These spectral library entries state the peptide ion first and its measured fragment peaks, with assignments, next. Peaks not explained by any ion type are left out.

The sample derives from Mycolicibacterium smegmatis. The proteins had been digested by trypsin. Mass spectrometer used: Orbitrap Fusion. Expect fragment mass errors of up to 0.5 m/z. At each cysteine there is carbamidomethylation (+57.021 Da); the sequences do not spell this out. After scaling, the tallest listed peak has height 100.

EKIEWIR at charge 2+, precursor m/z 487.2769
175.11 44 y1
240.14 34 b2-18
258.18 18 b2
270.19 11 y2-18
271.25 12 y2-17
288.21 100 y2
353.14 12 b3-18
474.39 33 y3
603.35 62 y4
716.43 79 y5
717.53 18 y5 isotope
Estimated confidence: near certain, 98%

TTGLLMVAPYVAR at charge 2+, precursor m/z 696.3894
136.10 17 immonium Y
157.17 11 y1-18
175.14 52 y1 or a2
185.13 27 b2-18
203.05 12 b2
242.19 75 b3-18
260.08 30 b3
327.17 12 y3-18
345.24 35 y3
355.24 20 b4-18
373.24 24 b4
486.20 14 b5
588.34 14 y5-17
599.32 10 b6-18
605.33 35 y5
659.33 13 y6-17
676.44 78 y6
677.56 14 y6 isotope
775.53 73 y7
776.52 17 y7 isotope
889.47 11 y8-17
906.53 100 y8
907.46 34 y8 isotope
1019.64 64 y9
1020.55 24 y9 isotope
1189.71 16 y11
Estimated confidence: near certain, 99%

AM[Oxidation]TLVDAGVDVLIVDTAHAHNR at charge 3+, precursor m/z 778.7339
175.13 53 y1
219.09 87 b2
302.15 60 b3-18
320.14 96 b3
426.17 53 y3
497.29 64 y4
539.27 36 y15^3+
634.37 37 y5
673.57 40 y12^2+
705.29 43 y6
806.40 67 y7
902.27 42 y17^2+
921.38 76 y8
922.39 39 y8 isotope
951.62 49 y18^2+
1020.50 100 y9
1021.54 54 y9 isotope
1133.63 74 y10
1246.68 66 y11
1247.62 44 y11 isotope
Estimated confidence: near certain, 99%